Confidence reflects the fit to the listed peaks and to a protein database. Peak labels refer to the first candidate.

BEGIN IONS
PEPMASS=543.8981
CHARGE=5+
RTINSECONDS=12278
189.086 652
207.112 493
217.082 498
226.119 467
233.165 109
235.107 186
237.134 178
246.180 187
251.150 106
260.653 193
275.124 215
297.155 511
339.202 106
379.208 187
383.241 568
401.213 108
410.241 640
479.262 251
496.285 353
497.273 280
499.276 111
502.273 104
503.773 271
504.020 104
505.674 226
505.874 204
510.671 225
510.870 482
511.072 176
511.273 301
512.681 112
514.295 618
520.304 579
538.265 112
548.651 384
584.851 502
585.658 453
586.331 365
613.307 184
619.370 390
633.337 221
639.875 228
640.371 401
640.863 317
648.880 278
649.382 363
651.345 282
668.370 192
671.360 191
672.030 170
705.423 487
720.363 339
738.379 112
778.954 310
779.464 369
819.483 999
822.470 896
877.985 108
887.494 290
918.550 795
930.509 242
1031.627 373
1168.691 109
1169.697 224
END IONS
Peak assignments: y2 246.180 | y3 383.241 | y4 520.304 | y4++ 260.653 | y5 619.370 | y7 819.483 | y7++ 410.241 | y8 918.550 | y9 1031.627 | y10 1168.691 | y10++ 584.851 | y11++ 648.880 | y12++ 705.423 | y13++ 778.954 | y14++ 822.470 | y14+++ 548.651 | y16++ 930.509 | y23^5 512.681 | b6 668.370 | y11-H2O++ 639.875 | y11-NH3++ 640.371 | y15-H2O++ 877.985 | b6-NH3 651.345 | b7-NH3 738.379 | internal-ST 189.086 | internal-SF-CO 207.112 | internal-SE 217.082 | internal-PQ 226.119 | internal-SF 235.107 | internal-VH 237.134 | internal-HI 251.150 | internal-HH 275.124 | internal-PQA 297.155 | internal-IQH 379.208 | y11++ isotope 649.382
Peptide matches:
#1 (carb)-LPQASKSTSESFIQHIVSLVHHVK, probability 0.85
#2 LPQASK(carb)STSESFIQHIVSLVHHVK, probability 0.15
Modifications: carbamylation on the N-terminus | Calculated monoisotopic mass: 2714.4504 Da | Error: +1.4 ppm | Share of listed intensity explained: 65% | Backbone bonds with an ion: 15 of 23 | Protein match: Bcl-2-associated transcription factor 1 (BCLAF1, Q9NYF8) | Protein positions: 594-617 | Organism: Homo sapiens | Measured neutral mass: 2714.454 Da | Order not fixed by the main ion series: P2-K6, S7-T8, S9-E10, S18-L19, V23-K24

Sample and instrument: The biological material was derived from Homo sapiens. Sample conditions: strain: LoVo. The protease used was trypsin. Fragmentation was done with HCD.